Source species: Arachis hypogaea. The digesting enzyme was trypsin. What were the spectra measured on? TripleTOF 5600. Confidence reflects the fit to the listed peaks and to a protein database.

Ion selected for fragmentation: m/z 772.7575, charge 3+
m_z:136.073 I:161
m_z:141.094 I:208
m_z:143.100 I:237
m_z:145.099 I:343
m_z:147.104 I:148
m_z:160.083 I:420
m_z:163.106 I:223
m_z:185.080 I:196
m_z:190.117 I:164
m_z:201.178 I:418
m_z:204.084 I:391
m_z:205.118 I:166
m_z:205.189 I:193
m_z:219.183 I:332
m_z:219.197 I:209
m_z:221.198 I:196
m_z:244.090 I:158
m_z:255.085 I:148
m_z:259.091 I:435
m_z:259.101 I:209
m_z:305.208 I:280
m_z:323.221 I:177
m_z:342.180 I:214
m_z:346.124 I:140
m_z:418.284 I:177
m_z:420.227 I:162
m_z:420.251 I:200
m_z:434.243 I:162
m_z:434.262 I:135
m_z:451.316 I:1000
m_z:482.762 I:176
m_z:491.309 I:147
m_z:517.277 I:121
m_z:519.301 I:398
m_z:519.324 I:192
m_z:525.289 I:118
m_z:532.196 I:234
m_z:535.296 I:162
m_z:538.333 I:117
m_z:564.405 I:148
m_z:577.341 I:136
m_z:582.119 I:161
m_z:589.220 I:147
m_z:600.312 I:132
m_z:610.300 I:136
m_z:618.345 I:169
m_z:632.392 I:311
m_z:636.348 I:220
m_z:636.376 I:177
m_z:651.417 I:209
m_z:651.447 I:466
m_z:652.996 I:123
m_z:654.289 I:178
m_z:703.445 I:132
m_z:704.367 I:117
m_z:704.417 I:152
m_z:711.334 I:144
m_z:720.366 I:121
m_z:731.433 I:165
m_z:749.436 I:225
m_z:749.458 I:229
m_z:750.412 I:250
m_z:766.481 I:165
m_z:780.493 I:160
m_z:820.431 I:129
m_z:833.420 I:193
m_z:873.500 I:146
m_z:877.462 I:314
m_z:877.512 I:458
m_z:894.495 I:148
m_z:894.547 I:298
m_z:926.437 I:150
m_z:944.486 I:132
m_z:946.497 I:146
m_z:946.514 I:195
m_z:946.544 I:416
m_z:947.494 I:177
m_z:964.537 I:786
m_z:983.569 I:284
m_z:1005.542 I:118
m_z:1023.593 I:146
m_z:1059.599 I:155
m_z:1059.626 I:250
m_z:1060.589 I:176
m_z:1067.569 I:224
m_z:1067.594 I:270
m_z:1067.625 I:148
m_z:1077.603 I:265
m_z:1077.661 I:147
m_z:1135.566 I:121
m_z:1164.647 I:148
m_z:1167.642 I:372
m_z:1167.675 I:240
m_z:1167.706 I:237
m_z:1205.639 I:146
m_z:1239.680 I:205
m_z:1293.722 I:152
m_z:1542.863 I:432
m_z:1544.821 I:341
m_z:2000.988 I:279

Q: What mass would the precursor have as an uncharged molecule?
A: Mass (neutral) 2315.251 Da, computed as (m/z − 1.00728) × 3.

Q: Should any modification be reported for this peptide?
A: Yes. Reportable: an iTRAQ 8-plex tag on the N-terminus and an iTRAQ 8-plex tag on K15.

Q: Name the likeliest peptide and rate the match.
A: (+304.21)-ETTLQSISEENESLK(+304.21), 99%

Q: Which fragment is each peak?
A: 451.316 = y1, 564.405 = y2, 651.447 = y3, 720.366 = y10++, 434.262 = b1, 535.296 = b2, 636.348 = b3, 749.436 = b4, 964.537 = b6, 1077.603 = b7, 1164.647 = b8, 1005.542 = y6-H2O, 1135.566 = y7-NH3, 618.345 = b3-H2O, 731.433 = b4-H2O, 946.514 = b6-H2O, 947.494 = b6-NH3, 1059.599 = b7-H2O, 1060.589 = b7-NH3, 346.124 = int SEE